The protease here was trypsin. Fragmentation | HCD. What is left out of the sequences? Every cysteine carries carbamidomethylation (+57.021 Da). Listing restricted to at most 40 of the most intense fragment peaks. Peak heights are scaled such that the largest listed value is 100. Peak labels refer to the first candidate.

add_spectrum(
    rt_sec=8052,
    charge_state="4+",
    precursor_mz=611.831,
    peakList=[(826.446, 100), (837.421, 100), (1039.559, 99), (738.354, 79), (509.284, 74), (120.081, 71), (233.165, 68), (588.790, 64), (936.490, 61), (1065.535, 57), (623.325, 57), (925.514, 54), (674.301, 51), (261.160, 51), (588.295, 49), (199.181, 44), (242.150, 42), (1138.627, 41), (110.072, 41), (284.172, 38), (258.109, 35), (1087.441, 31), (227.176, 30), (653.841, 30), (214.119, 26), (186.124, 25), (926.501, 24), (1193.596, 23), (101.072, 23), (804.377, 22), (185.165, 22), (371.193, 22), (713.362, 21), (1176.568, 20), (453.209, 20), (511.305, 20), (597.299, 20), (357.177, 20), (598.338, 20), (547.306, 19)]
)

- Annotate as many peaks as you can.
  284.172: y2+ +HK; 509.284: y4+ +PQ; 623.325: y5+ +N; 738.354: y6+ +D; 837.421: y7+ +V; 936.490: y8+ +V; 1065.535: y9+ +Q(deam); 1193.596: y10+ +Q; 597.299: y10++; 653.841: y11++ +I; 261.160: b2+ +IF; 511.305: b4+ +IH; 598.338: b5+ +S; 826.446: b7+ +LD; 925.514: b8+ +V; 1039.559: b9+ +N; 1138.627: b10+ +V; 1176.568: y10-NH3+; 588.295: y10-H2O++; 588.790: y10-NH3++; 233.165: a2+; 186.124: internal VN-CO; 214.119: internal VN; 242.150: internal IQ; 258.109: internal QQ(deam); 357.177: internal QQ(deam)V; 371.193: internal IQQ(deam); 453.209: internal HSLD; 101.072: Imm-Q; 110.072: Imm-H; 120.081: Imm-F

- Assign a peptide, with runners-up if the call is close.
  IFIHSLDVNVIQQ(deam)VVDNPQHK
Confidence: high, 98%

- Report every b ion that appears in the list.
  b2, b4, b5, b7, b8, b9 and b10.

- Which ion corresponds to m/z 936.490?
  m/z 936.490 corresponds to y8+, i.e. the last 8 residues (VVDNPQHK), charge 1+.

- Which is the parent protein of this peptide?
  BPI fold-containing family A member 2 (BPIFA2, Q96DR5), residues 222 to 242.

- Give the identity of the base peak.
  At m/z 826.446: b7+, corresponding to the first 7 residues (IFIHSLD), charge 1+.